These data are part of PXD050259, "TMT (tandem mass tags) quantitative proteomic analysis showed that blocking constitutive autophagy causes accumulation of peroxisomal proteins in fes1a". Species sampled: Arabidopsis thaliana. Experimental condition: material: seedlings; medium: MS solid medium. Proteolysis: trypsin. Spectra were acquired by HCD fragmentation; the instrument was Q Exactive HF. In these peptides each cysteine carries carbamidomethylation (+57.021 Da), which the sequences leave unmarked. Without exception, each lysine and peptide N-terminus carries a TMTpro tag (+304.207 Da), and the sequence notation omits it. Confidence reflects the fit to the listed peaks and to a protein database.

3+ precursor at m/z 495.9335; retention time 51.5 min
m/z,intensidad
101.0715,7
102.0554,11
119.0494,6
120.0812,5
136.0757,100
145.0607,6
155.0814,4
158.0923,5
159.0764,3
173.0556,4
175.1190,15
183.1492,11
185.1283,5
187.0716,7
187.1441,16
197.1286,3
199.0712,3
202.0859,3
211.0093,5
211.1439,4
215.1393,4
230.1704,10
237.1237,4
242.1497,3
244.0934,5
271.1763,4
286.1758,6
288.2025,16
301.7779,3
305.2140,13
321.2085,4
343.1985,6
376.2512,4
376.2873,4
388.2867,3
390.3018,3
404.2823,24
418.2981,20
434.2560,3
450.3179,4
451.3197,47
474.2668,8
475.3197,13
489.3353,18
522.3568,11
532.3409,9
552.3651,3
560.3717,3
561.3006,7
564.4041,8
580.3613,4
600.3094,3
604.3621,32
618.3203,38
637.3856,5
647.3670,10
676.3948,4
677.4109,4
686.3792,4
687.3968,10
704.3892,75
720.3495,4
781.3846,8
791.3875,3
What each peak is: 175.1190 [y1]; 288.2025 [y2]; 474.2668 [y4]; 561.3006 [y5]; 618.3203 [y6]; 781.3846 [y7]; 418.2981 [b1]; 489.3353 [b2]; 604.3621 [b3]; 158.0923 [y1-NH3]; 271.1763 [y2-NH3]; 600.3094 [y6-H2O]; 687.3968 [b4-H2O]; 390.3018 [a1]; 145.0607 [internal GS]; 159.0764 [internal AD-CO]; 187.0716 [internal AD]; 102.0554 [imm. E]; 136.0757 [imm. Y]; 305.2140 [cleaved tag]
Hits: {"LADTYGSGELR": "firm"}
PTMs: only the fixed ones
Elemental formula: C58[13C]7H105N15[15N]2O22
Theoretical neutral mass: 1484.7796 Da
Explained intensity: 47%
Backbone bonds with an ion: 9 of 10
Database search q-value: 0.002
Residues the ladder does not order: G8-E9